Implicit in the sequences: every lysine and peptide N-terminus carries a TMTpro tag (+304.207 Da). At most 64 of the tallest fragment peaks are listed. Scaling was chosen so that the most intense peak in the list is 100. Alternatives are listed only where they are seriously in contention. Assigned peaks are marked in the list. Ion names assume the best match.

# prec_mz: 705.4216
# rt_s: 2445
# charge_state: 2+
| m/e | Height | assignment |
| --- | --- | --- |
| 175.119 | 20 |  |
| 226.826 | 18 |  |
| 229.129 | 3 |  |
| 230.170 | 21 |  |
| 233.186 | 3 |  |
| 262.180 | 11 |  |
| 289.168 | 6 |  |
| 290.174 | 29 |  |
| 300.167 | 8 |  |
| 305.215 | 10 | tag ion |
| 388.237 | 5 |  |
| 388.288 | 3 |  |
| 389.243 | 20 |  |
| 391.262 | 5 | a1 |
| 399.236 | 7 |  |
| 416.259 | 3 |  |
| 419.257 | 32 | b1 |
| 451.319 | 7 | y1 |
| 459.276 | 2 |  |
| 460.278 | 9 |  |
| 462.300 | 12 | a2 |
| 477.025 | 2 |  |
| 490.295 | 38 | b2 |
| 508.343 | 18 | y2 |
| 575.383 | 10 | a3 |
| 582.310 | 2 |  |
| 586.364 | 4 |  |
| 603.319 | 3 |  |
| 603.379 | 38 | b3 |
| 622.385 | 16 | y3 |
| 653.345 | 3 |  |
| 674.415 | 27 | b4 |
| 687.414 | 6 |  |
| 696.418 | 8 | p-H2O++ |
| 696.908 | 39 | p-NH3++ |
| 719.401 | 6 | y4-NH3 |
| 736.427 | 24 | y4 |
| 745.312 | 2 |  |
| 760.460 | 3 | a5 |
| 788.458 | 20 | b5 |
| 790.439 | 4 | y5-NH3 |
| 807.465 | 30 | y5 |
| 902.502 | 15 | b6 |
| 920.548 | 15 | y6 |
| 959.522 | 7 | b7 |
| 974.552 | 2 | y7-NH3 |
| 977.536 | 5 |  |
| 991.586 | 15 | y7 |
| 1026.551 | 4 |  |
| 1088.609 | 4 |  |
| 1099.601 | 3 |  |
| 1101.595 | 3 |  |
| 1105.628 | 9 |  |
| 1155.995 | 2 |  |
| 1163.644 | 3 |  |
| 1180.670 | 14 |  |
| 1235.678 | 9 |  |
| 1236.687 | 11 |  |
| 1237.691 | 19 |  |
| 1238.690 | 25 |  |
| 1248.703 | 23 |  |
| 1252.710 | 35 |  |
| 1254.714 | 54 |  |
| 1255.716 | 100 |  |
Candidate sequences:
  NALANNGK [0.99]
Theoretical neutral mass: 1408.8284 Da; Mass error: +0.2 ppm; Matched intensity: 44%; Bond coverage: 7 of 7; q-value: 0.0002

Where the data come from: The proteins were cleaved with trypsin. Recorded on Orbitrap Fusion Lumos.